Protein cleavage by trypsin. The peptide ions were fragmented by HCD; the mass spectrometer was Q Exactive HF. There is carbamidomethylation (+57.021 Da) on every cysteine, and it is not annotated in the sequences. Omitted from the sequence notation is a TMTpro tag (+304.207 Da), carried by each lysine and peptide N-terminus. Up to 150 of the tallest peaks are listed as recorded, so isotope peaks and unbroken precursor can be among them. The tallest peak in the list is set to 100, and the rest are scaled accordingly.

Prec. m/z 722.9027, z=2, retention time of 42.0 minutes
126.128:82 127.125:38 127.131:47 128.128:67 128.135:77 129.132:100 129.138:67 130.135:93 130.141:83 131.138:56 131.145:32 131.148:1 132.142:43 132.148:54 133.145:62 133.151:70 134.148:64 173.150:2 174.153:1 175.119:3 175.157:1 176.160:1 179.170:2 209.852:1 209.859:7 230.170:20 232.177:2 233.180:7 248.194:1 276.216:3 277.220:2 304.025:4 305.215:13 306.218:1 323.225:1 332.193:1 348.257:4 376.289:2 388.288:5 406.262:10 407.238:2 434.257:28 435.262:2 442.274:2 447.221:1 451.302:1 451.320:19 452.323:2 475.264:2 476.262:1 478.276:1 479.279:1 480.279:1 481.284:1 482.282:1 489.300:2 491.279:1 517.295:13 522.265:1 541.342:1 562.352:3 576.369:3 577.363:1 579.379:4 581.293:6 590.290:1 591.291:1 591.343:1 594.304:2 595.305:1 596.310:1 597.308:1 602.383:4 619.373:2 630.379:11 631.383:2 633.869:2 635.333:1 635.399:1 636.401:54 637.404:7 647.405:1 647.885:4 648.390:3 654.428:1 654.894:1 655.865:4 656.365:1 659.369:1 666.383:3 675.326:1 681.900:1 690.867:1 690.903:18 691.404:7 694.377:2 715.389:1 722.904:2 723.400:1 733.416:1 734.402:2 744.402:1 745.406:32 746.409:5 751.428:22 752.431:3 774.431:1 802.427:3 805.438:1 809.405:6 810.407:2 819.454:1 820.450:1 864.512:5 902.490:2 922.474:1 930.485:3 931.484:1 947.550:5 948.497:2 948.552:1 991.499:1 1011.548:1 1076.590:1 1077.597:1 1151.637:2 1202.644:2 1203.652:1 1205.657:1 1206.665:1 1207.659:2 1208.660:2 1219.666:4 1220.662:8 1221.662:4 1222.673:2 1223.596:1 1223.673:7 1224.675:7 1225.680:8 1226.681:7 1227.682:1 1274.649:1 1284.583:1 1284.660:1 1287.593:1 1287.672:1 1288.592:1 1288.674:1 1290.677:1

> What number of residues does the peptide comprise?
Residue count: 7.

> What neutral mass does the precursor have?
Evaluating 2 × (m/z − 1.00728) gives 1443.791 Da.

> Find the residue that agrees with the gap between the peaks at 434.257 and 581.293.
Gap: 147.036 | Match: methionine (M) with oxidation | Residue mass: 147.035

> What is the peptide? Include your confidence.
EM[+15.9949]LN[+0.9840]GQK (prob. 0.99)

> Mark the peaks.
reporter ion: 126.128
reporter ion: 127.125
reporter ion: 127.131
reporter ion: 128.128
reporter ion: 128.135
reporter ion: 129.132
reporter ion: 129.138
reporter ion: 130.135
reporter ion: 130.141
reporter ion: 131.138
reporter ion: 131.145
reporter ion: 131.148
reporter ion: 132.142
reporter ion: 132.148
reporter ion: 133.145
reporter ion: 133.151
reporter ion: 134.148
tag ion: 305.215
tag ion 13C: 306.218
a1+: 406.262
b1+: 434.257
b1+ 13C: 435.262
y1+: 451.320
y1+ 13C: 452.323
b2-CH4SO+: 517.295
y2-NH3+: 562.352
y2+: 579.379
b2+: 581.293
y3-NH3+: 619.373
b3-CH4SO+: 630.379
b3-CH4SO+ 13C: 631.383
y3+: 636.401
y3+ 13C: 637.404
a3+: 666.383
parent-CH4SO++: 690.903
parent-CH4SO++ 13C: 691.404
b3+: 694.377
parent++: 722.904
parent++ 13C: 723.400
y4-H2O+: 733.416
y4-NH3+: 734.402
b4-CH4SO+: 745.406
b4-CH4SO+ 13C: 746.409
y4+: 751.428
y4+ 13C: 752.431
b5-CH4SO+: 802.427
b4+: 809.405
b4+ 13C: 810.407
y5+: 864.512
b6-CH4SO+: 930.485
b6-CH4SO+ 13C: 931.484
y6-CH4SO+: 947.550
y6-CH4SO+ 13C: 948.552
y6+: 1011.548

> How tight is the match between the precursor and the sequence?
Error in ppm: +1.4 (calculated m/z 722.9017).

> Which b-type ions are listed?
b1, b2, b3 and b4.

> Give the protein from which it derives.
Glycerol-3-phosphate dehydrogenase [NAD(+)], cytoplasmic (Gpd1, O35077), residues 290 to 296.

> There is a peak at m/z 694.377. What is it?
You are looking at b3+ at m/z 694.377, which corresponds to the first 3 residues (EML), charge 1+.